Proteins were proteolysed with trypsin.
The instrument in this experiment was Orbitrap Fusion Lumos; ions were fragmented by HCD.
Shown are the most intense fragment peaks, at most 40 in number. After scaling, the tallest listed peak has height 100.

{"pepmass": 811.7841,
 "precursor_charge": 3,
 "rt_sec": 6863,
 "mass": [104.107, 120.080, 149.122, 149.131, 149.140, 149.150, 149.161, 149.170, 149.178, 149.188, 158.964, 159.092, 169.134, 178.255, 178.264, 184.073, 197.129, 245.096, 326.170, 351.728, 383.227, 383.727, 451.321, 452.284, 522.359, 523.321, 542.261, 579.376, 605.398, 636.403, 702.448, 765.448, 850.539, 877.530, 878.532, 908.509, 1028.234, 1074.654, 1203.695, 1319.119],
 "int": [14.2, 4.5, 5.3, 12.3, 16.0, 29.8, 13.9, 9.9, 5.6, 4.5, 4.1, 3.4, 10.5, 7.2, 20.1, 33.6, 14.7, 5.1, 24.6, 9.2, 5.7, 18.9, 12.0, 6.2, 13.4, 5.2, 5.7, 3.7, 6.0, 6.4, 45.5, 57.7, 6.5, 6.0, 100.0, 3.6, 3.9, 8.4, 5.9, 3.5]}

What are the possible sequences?
(+304.21)-FALEIPVEFSMVPM(+15.99)AK(+304.21)
Estimated confidence: strong
Runners-up: (+304.21)-FALEIPVEFSM(+15.99)VPMAK(+304.21) (very weak)
Positional isomers that this scan does not fully resolve.

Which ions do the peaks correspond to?
b5: 878.532
b4: 765.448
y4-CH4SO: 702.448
internal PVE: 326.170
y4++: 383.727
internal PV: 197.129
y2: 522.359
y1: 451.321
internal PV-CO: 169.134
y4-CH4SO++: 351.728
b7: 1074.654
a5: 850.539
b3: 636.403
b1: 452.284
y3-CH4SO: 605.398
b8: 1203.695
b2: 523.321
internal PM(+15.99): 245.096
imm F: 120.080

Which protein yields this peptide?
Murinoglobulin-1 (Mug1, P28665), residues 516 to 531.